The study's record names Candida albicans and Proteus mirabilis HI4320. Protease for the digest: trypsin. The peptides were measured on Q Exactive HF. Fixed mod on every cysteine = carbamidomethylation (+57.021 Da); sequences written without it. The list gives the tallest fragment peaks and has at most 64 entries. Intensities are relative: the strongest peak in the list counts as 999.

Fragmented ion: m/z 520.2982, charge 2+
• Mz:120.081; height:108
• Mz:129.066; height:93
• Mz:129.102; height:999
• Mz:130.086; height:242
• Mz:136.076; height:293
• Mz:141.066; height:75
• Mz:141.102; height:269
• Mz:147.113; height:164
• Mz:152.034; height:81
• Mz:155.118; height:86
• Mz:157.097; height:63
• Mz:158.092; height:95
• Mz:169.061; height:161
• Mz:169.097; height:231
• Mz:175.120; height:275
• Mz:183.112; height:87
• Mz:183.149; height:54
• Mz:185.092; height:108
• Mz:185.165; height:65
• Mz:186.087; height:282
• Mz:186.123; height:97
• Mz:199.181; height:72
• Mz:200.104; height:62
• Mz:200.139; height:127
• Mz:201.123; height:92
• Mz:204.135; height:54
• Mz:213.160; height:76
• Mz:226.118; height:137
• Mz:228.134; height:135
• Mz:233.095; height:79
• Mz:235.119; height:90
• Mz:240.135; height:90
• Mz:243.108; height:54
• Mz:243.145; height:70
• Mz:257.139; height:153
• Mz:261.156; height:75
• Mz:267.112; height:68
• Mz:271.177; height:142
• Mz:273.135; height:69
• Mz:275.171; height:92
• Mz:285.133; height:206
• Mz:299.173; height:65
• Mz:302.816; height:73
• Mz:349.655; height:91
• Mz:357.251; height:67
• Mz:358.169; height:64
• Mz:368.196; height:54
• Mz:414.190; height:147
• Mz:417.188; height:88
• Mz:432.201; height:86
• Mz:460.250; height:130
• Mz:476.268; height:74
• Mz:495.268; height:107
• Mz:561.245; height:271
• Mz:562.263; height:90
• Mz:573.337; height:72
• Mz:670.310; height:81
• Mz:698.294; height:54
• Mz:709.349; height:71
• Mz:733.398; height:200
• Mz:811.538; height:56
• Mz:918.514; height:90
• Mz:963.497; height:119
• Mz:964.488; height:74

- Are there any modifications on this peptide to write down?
  No, none.

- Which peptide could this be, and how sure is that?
  PAAGAVINQAK (near certain, 99%)

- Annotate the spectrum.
  y1-H2O = 129.102, y1-NH3 = 130.086, a2 = 141.102, y1 = 147.113, b2 = 169.097, y2-H2O = 200.139, y2-NH3 = 201.123, b3 = 240.135, b5 = 368.196, y4 = 460.250, y5 = 573.337

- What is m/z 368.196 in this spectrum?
  m/z 368.196 is identified as b5, representing the first 5 residues (PAAGA), charge 1+.

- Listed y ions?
  y1, y4 and y5.

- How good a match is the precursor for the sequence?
  Theoretical m/z 520.2984; mass error -0.3 ppm.